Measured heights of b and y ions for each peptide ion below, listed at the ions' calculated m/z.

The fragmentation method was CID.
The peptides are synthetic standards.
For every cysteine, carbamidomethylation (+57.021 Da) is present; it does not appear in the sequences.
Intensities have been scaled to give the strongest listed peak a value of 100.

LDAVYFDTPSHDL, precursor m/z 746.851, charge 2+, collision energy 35
[229.118]=5 = b2
[247.129]=1 = y2
[300.155]=16 = b3
[335.164]=1 = y6 2+
[384.188]=3 = y3
[399.224]=15 = b4
[466.211]=1 = y8 2+
[471.220]=2 = y4
[547.743]=2 = y9 2+
[562.287]=18 = b5
[568.273]=57 = y5
[597.277]=2 = y10 2+
[623.791]=4 = b11 2+
[632.796]=4 = y11 2+
[669.320]=30 = y6
[681.304]=15 = b12 2+
[690.309]=6 = y12 2+
[709.356]=17 = b6
[784.347]=35 = y7
[824.383]=17 = b7
[925.430]=30 = b8
[931.416]=66 = y8
[1022.483]=1 = b9
[1094.479]=100 = y9
[1109.515]=1 = b10
[1193.547]=10 = y10
[1246.574]=2 = b11
[1264.584]=8 = y11
[1361.601]=1 = b12
[1379.611]=1 = y12

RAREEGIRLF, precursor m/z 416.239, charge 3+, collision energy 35
[166.086]=4 = y1
[192.627]=3 = b3 2+
[218.139]=1 = y3 2+
[228.146]=2 = b2
[257.148]=3 = b4 2+
[274.681]=1 = y4 2+
[279.170]=2 = y2
[303.192]=1 = y5 2+
[321.670]=8 = b5 2+
[350.180]=2 = b6 2+
[367.713]=100 = y6 2+
[384.247]=1 = b3
[406.722]=5 = b7 2+
[432.235]=1 = y7 2+
[435.271]=4 = y3
[510.285]=2 = y8 2+
[513.289]=1 = b4
[545.804]=4 = y9 2+
[548.355]=2 = y4
[605.377]=10 = y5
[642.332]=1 = b5
[699.353]=1 = b6
[734.420]=2 = y6
[812.437]=1 = b7
[863.462]=1 = y7

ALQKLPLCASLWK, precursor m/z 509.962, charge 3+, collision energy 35
[147.113]=1 = y1
[185.128]=8 = b2
[267.158]=1 = y4 2+
[302.676]=1 = y5 2+
[313.187]=2 = b3
[326.213]=3 = b6 2+
[333.192]=1 = y2
[382.692]=8 = y6 2+
[382.755]=8 = b7 2+
[439.234]=1 = y7 2+
[441.282]=1 = b4
[446.276]=2 = y3
[462.770]=6 = b8 2+
[487.760]=6 = y8 2+
[498.289]=5 = b9 2+
[533.308]=3 = y4
[544.302]=2 = y9 2+
[554.366]=1 = b5
[598.347]=1 = b11 2+
[604.345]=5 = y5
[608.350]=20 = y10 2+
[651.419]=1 = b6
[672.379]=100 = y11 2+
[691.387]=3 = b12 2+
[728.921]=1 = y12 2+
[764.376]=8 = y6
[764.503]=8 = b7
[877.460]=1 = y7
[924.534]=1 = b8
[974.513]=1 = y8
[1087.597]=1 = y9
[1195.687]=1 = b11

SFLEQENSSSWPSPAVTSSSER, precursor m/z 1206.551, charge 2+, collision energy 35
[391.194]=1 = y3
[477.234]=1 = b4
[478.226]=1 = y4
[559.278]=1 = y11 2+
[565.258]=4 = y5
[605.293]=1 = b5
[652.318]=1 = y12 2+
[666.305]=14 = y6
[734.336]=1 = b6
[739.350]=1 = y14 2+
[765.374]=6 = y7
[782.866]=1 = y15 2+
[836.411]=1 = y8
[839.887]=1 = y16 2+
[848.378]=2 = b7
[904.408]=1 = y17 2+
[933.464]=21 = y9
[935.411]=5 = b8
[968.438]=2 = y18 2+
[1020.496]=4 = y10
[1022.443]=2 = b9
[1032.959]=1 = y19 2+
[1089.501]=1 = y20 2+
[1109.475]=4 = b10
[1117.548]=100 = y11
[1163.035]=1 = y21 2+
[1295.554]=15 = b11
[1303.628]=19 = y12
[1390.660]=9 = y13
[1392.607]=2 = b12
[1477.692]=6 = y14
[1479.639]=5 = b13
[1564.724]=4 = y15
[1576.691]=1 = b14
[1647.729]=2 = b15
[1678.767]=4 = y16
[1746.797]=6 = b16
[1807.809]=2 = y17
[1847.845]=2 = b17
[1934.877]=1 = b18
[1935.868]=1 = y18

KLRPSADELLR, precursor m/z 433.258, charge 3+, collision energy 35
[175.119]=6 = y1
[201.147]=1 = y3 2+
[242.186]=1 = b2
[248.174]=1 = b4 2+
[265.668]=1 = y4 2+
[288.203]=8 = y2
[323.182]=3 = y5 2+
[327.208]=2 = b6 2+
[358.701]=1 = y6 2+
[384.722]=8 = b7 2+
[398.287]=1 = b3
[401.287]=14 = y3
[402.217]=4 = y7 2+
[449.243]=1 = b8 2+
[450.743]=2 = y8 2+
[495.340]=1 = b4
[505.785]=3 = b9 2+
[528.793]=14 = y9 2+
[530.330]=16 = y4
[562.327]=3 = b10 2+
[582.372]=1 = b5
[585.336]=100 = y10 2+
[645.357]=6 = y5
[653.409]=1 = b6
[716.394]=1 = y6
[768.436]=1 = b7
[803.426]=1 = y7
[897.479]=1 = b8
[900.479]=1 = y8
[1010.563]=1 = b9

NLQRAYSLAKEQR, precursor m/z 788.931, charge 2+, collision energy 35
[303.178]=59 = y2
[356.193]=7 = b3
[373.701]=1 = b6 2+
[417.217]=1 = b7 2+
[432.220]=83 = y3
[509.277]=4 = b9 2+
[512.294]=17 = b4
[560.315]=11 = y4
[583.331]=6 = b5
[611.339]=11 = y10 2+
[631.352]=22 = y5
[675.368]=20 = y11 2+
[701.875]=15 = b12 2+
[731.910]=16 = y12 2+
[744.436]=44 = y6
[746.394]=24 = b6
[831.468]=29 = y7
[833.426]=7 = b7
[946.510]=19 = b8
[994.532]=27 = y8
[1017.548]=31 = b9
[1065.569]=58 = y9
[1145.643]=47 = b10
[1274.685]=100 = b11
[1402.744]=26 = b12

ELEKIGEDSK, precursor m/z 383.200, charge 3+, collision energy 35
[147.113]=1 = y1
[175.090]=1 = y3 2+
[234.145]=21 = y2
[239.611]=6 = y4 2+
[243.134]=3 = b2
[268.122]=25 = y5 2+
[307.181]=1 = b5 2+
[324.664]=51 = y6 2+
[349.172]=17 = y3
[388.711]=72 = y7 2+
[400.213]=1 = b7 2+
[453.232]=46 = y8 2+
[457.727]=8 = b8 2+
[478.214]=43 = y4
[500.271]=1 = b4
[501.243]=1 = b9 2+
[535.236]=100 = y5
[613.356]=1 = b5
[648.320]=4 = y6
[670.377]=1 = b6
[776.415]=1 = y7
[914.447]=1 = b8

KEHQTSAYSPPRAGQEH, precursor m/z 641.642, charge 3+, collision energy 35
[198.106]=1 = b3 2+
[207.093]=1 = y3 2+
[258.145]=3 = b2
[262.135]=1 = b4 2+
[271.122]=1 = y5 2+
[285.119]=2 = y2
[349.172]=1 = y6 2+
[356.175]=1 = b6 2+
[391.693]=2 = b7 2+
[395.204]=5 = b3
[397.699]=1 = y7 2+
[413.178]=1 = y3
[446.225]=26 = y8 2+
[470.199]=1 = y4
[473.225]=4 = b8 2+
[489.741]=10 = y9 2+
[516.741]=9 = b9 2+
[523.262]=3 = b4
[541.237]=5 = y5
[565.267]=2 = b10 2+
[571.273]=5 = y10 2+
[606.791]=7 = y11 2+
[613.794]=1 = b11 2+
[624.310]=11 = b5
[650.307]=5 = y12 2+
[691.844]=7 = b12 2+
[697.338]=1 = y6
[700.831]=15 = y13 2+
[711.342]=1 = b6
[727.363]=1 = b13 2+
[755.873]=24 = b14 2+
[764.861]=16 = y14 2+
[782.379]=4 = b7
[794.390]=10 = y7
[819.903]=14 = b15 2+
[833.390]=34 = y15 2+
[884.424]=100 = b16 2+
[891.443]=24 = y8
[897.911]=14 = y16 2+
[945.442]=4 = b8
[978.475]=9 = y9
[1032.474]=9 = b9
[1129.527]=1 = b10
[1141.538]=2 = y10
[1212.576]=1 = y11
[1299.608]=1 = y12
[1382.681]=1 = b12
[1400.655]=1 = y13
[1510.740]=1 = b14
[1528.714]=1 = y14

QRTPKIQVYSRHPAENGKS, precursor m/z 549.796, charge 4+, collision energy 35
[203.108]=1 = y4 2+
[204.459]=1 = b5 3+
[234.145]=1 = y2
[242.137]=2 = b4 2+
[242.154]=2 = b6 3+
[280.472]=1 = y8 3+
[285.167]=2 = b2
[291.166]=1 = y3
[306.185]=1 = b5 2+
[317.863]=1 = b8 3+
[332.505]=1 = y9 3+
[361.516]=2 = y10 3+
[362.727]=7 = b6 2+
[372.217]=1 = b9 3+
[386.215]=2 = b3
[401.228]=1 = b10 3+
[405.209]=4 = y4
[420.204]=3 = y8 2+
[426.756]=3 = b7 2+
[448.893]=4 = y12 3+
[453.261]=6 = b11 3+
[476.290]=5 = b8 2+
[483.267]=5 = b4
[491.580]=9 = y13 3+
[498.254]=2 = y9 2+
[498.948]=24 = b12 3+
[529.274]=26 = y14 3+
[531.299]=11 = b13 3+
[534.252]=3 = y5
[554.978]=13 = b14 3+
[557.822]=1 = b9 2+
[597.992]=29 = b15 3+
[601.338]=3 = b10 2+
[605.289]=3 = y6
[611.362]=25 = b5
[623.302]=11 = y11 2+
[636.006]=13 = b16 3+
[638.006]=3 = y17 3+
[655.013]=100 = b17 3+
[672.836]=16 = y12 2+
[679.389]=7 = b11 2+
[690.040]=2 = y18 3+
[702.342]=6 = y7
[724.446]=24 = b6
[736.866]=7 = y13 2+
[747.918]=24 = b12 2+
[793.408]=4 = y14 2+
[796.444]=1 = b13 2+
[831.963]=2 = b14 2+
[839.401]=1 = y8
[852.505]=1 = b7
[857.455]=1 = y15 2+
[896.484]=2 = b15 2+
[951.573]=1 = b8
[953.506]=1 = b16 2+
[956.505]=1 = y17 2+
[982.016]=1 = b17 2+
[995.502]=1 = y9
[1082.534]=1 = y10
[1114.637]=1 = b9
[1201.669]=1 = b10
[1245.597]=1 = y11
[1344.666]=1 = y12

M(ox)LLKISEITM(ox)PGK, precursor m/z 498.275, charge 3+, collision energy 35
[147.113]=5 = y1
[151.097]=1 = y3 2+
[204.134]=2 = y2
[224.615]=1 = y4 2+
[261.127]=16 = b2
[275.139]=11 = y5 2+
[301.187]=32 = y3
[308.199]=2 = b5 2+
[331.681]=21 = y6 2+
[351.715]=9 = b6 2+
[374.211]=11 = b3
[396.202]=5 = y7 2+
[416.236]=23 = b7 2+
[439.718]=17 = y8 2+
[448.222]=25 = y4
[472.778]=30 = b8 2+
[502.306]=1 = b4
[523.302]=9 = b9 2+
[549.270]=85 = y5
[560.308]=11 = y10 2+
[596.819]=9 = b10 2+
[615.390]=10 = b5
[616.850]=100 = y11 2+
[645.346]=4 = b11 2+
[662.354]=32 = y6
[673.392]=24 = y12 2+
[673.857]=24 = b12 2+
[702.422]=28 = b6
[791.397]=9 = y7
[831.464]=31 = b7
[878.429]=2 = y8
[944.549]=7 = b8
[991.513]=1 = y9
[1045.596]=1 = b9
[1192.632]=1 = b10